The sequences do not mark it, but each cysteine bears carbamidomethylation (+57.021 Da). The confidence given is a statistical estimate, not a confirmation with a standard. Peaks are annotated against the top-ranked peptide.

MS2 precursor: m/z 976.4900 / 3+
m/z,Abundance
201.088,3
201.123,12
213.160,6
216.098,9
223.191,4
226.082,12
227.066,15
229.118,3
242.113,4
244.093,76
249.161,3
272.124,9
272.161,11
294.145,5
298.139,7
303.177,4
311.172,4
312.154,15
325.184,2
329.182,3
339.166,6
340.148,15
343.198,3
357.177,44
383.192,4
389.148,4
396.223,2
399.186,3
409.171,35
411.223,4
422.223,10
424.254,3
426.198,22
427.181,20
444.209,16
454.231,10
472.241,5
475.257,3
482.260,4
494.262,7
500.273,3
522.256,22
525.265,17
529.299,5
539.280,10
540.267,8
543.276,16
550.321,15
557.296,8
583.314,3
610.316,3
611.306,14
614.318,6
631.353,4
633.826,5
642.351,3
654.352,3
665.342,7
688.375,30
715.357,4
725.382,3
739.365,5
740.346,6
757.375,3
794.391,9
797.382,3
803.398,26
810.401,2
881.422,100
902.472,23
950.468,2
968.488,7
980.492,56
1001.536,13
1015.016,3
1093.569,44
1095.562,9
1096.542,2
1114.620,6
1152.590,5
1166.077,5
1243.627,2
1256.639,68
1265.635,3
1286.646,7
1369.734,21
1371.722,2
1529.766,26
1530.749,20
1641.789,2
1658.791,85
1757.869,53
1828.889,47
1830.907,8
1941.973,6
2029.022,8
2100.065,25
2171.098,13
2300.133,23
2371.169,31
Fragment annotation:
201.088,internal AE
201.123,internal IS
213.160,internal LV
216.098,a2
226.082,b2-H2O
227.066,b2-NH3
229.118,internal DI
244.093,b2
272.124,internal AEA
272.161,internal SLA
329.182,a3
339.166,b3-H2O
340.148,b3-NH3
343.198,internal AASL
357.177,b3
389.148,internal VEC
422.223,y4
426.198,b4-H2O
427.181,b4-NH3
444.209,b4
529.299,a5
539.280,b5-H2O
540.267,b5-NH3
550.321,y5
557.296,b5
610.316,b6-H2O
611.306,b6-NH3
665.342,y6
739.365,b7-H2O
740.346,b7-NH3
757.375,b7
794.391,y7
810.401,b8-H2O
881.422,y8
980.492,y9
1015.016,y18^2+
1093.569,y10
1152.590,b12-H2O
1256.639,y11
1369.734,y12
1529.766,y13
1641.789,y14-NH3
1658.791,y14
1757.869,y15
1828.889,y16
1941.973,y17
2029.022,y18
2100.065,y19
2171.098,y20
2300.133,y21
2371.169,y22
Candidates: {"QDISLAEAASLAVECIYLVSEDKSSTK": "very high"}
Modified residues: only the fixed ones
Calculated mass: 2926.4481 Da
Precursor mass error: +0.0 ppm
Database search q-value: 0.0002
Species: Nitrososphaera viennensis
Neutral mass: 2926.448 Da
Residues the ladder does not order: Q1-D2, S24-K27

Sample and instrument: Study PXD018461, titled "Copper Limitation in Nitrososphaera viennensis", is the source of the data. Sample species: Nitrososphaera viennensis EN76. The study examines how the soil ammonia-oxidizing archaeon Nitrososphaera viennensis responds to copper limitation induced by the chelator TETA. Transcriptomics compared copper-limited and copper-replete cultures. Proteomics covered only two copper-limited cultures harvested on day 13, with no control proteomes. Sample details: strain: EN76; material: cells; treatment: copper limitation (TETA chelator); time: 13 days; extract: TRIzol protein extract. Enzyme used for proteolysis: trypsin. The data come from Q Exactive Plus. Note that fragments of known charge are reported as if singly charged.